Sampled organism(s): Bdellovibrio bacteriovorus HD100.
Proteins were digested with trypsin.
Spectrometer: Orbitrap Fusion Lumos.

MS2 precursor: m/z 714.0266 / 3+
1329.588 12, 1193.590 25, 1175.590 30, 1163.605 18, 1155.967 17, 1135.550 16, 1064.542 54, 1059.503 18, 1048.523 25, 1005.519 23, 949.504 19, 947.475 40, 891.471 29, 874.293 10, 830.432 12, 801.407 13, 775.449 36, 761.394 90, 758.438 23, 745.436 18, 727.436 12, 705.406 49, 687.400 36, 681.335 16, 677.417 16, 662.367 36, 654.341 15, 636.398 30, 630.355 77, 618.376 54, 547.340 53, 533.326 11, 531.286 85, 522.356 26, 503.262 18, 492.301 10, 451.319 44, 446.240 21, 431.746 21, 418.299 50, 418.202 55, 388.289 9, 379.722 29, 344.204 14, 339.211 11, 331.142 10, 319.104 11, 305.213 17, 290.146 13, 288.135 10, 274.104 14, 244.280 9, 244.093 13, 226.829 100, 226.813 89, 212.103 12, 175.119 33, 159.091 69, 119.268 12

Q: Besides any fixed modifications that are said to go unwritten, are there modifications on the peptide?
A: Yes, a TMTpro tag on the N-terminus.

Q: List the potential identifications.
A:
1. [TMTpro]-LEASADGGSTWMVIQDR [99%]

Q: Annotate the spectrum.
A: y1 at 175.119, y2 at 290.146, y3 at 418.202, y4 at 531.286, y5 at 630.355, y6 at 761.394, y7 at 947.475, y8 at 1048.523, y9 at 1135.550, b1 at 418.299, b2 at 547.340, b3 at 618.376, b4 at 705.406, b6 at 891.471, b8 at 1005.519, b10 at 1193.590, b4-H2O at 687.400, b5-H2O at 758.438, b10-H2O at 1175.590, a4 at 677.417, QD internal at 244.093, SAD internal at 274.104, TW internal at 288.135, immonium W at 159.091, intact tag at 305.213

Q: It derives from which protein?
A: Putative fibronectin type III domain protein (Bd2866, Q6MJB5), residues 66 to 82.

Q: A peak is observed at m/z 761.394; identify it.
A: For m/z 761.394, the assignment is y6: the last 6 residues (MVIQDR), charge 1+.

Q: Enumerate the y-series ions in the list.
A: y1, y2, y3, y4, y5, y6, y7, y8 and y9.